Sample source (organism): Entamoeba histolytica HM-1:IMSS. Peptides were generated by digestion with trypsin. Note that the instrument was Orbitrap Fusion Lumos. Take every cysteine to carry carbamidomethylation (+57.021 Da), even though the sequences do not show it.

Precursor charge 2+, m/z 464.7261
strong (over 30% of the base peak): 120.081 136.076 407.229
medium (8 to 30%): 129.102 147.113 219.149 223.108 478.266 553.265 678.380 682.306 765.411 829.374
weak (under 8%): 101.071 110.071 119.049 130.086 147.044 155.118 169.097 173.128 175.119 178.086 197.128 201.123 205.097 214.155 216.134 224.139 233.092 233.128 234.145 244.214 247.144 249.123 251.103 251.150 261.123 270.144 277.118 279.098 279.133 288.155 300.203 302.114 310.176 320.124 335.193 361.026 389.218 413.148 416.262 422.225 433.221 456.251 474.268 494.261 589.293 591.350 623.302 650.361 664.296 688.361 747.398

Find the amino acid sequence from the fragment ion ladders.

At charge 2+, a precursor m/z of 464.7261 gives a neutral mass of 927.438 Da.

y series, reading in from the C-terminus, initial value water plus a proton (19.018):
y1 147.113: +128.095 = K
y2 234.145: +87.032 = S
y3 335.193: +101.048 = T
y4 422.225: +87.032 = S
y5 553.265: +131.040 = M
y6 682.306: +129.041 = E
y7 829.374: +147.068 = F
From the final y ion to the whole peptide (MH+): 99.07 = V

The matched peptide is VFEMSTSK, calculated mass 927.437 Da.

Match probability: 99%
Fragment matches:
120.081  imm(F)
219.149  a2
682.306  y6
829.374  y7
147.113  y1
553.265  y5
129.102  y1-H2O
422.225  y4
247.144  b2
664.296  y6-H2O
234.145  y2
130.086  y1-NH3
335.193  y3
216.134  y2-H2O
Probable second peptide in the scan: YSSIAPYK (2+, m/z 464.74): b2 251.103, y2 310.176, y3 407.229, y4 478.266, y5 591.350, y6 678.380, y7 765.411